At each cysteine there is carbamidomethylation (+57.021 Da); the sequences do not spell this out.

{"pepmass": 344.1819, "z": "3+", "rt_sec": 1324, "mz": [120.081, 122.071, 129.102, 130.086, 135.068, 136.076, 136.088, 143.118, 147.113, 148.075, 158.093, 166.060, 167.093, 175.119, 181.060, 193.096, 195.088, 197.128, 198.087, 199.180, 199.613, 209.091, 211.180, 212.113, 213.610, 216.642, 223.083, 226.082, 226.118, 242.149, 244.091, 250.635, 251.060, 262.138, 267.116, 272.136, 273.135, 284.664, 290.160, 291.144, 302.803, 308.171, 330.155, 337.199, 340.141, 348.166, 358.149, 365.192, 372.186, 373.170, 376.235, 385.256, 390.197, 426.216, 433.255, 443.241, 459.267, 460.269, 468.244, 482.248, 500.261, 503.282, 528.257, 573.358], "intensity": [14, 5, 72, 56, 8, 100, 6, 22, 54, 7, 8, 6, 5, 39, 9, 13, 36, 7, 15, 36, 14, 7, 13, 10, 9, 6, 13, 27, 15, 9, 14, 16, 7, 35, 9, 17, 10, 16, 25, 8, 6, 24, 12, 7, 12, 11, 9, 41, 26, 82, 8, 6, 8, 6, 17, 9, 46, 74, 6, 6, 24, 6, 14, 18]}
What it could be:
1. GLHGYLQDK 99%
Modifications: none
Elemental formula: C46H71N13O14
Precursor mass error: -0.5 ppm
Protein: 7-cyano-7-deazaguanine synthase (queC, B4EU60)
Neutral mass: 1029.524 Da
Peaks accounted for:
* 129.102 = y1-H2O
* 130.086 = y1-NH3
* 136.076 = immonium Y
* 143.118 = a2
* 147.113 = y1
* 262.138 = y2
* 290.160 = b3-H2O
* 308.171 = b3
* 337.199 = a4
* 358.149 = internal HGY
* 365.192 = b4
* 372.186 = y3-H2O
* 373.170 = y3-NH3
* 390.197 = y3
* 500.261 = a5
* 503.282 = y4
* 528.257 = b5

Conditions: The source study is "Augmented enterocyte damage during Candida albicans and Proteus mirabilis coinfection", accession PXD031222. Species in the dataset: Candida albicans and Proteus mirabilis HI4320. Experimental condition: strain: HI4320; medium: KBM cell culture medium; treatment: none (unconditioned medium); time: 5 h. Enzymatic digestion was performed using trypsin. Instrument of acquisition: Q Exactive HF.